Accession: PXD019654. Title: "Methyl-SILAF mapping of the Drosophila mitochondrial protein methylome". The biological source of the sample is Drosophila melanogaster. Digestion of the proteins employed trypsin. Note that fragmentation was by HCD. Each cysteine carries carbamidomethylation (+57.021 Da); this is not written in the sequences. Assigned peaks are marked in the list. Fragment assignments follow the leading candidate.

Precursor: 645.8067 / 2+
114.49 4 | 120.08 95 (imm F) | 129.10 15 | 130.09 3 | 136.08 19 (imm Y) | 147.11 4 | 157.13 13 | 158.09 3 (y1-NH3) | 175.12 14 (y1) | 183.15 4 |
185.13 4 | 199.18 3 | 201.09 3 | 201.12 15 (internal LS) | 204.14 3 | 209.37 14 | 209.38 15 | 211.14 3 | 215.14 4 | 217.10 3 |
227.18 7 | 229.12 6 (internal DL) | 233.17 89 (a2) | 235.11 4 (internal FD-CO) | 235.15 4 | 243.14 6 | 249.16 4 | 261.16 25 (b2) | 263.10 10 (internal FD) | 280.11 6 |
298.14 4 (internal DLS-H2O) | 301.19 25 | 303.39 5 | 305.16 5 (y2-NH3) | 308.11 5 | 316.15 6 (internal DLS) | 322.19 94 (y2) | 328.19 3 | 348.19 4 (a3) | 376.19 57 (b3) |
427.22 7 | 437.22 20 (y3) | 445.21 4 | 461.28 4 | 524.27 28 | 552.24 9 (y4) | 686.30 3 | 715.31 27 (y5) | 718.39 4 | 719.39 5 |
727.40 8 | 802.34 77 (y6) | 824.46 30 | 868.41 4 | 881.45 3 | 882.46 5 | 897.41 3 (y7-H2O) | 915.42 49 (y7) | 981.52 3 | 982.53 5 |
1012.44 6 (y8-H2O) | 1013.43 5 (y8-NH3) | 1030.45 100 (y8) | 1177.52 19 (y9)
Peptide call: LFDLSYDDFR
Match probability: 99%
Next best: none in contention
Modified residues: none | Bond coverage: 9 of 9 | Observed mass: 1289.599 Da | Order not fixed by the main ion series: none